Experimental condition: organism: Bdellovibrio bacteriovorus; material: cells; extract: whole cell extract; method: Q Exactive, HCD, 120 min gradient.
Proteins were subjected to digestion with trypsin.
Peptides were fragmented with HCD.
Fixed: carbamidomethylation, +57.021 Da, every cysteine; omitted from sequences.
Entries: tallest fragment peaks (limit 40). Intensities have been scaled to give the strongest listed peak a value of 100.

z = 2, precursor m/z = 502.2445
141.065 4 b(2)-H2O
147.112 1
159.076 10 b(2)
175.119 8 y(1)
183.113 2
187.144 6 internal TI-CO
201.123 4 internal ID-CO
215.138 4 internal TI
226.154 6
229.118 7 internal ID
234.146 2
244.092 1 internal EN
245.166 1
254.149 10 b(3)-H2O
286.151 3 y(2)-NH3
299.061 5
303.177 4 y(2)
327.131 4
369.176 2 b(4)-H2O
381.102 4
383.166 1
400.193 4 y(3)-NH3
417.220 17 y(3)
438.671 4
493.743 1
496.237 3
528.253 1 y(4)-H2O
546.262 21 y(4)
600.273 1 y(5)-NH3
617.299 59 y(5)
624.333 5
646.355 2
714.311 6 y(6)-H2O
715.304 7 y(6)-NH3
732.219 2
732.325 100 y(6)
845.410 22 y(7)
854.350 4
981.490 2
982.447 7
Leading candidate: GTIDAENQR
Assignment confidence: confident
Mods: none; Error: +1.4 ppm; Bond coverage: 7 of 8; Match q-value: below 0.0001; Organism: Bdellovibrio bacteriovorus; Stretches of unproven order: G1-T2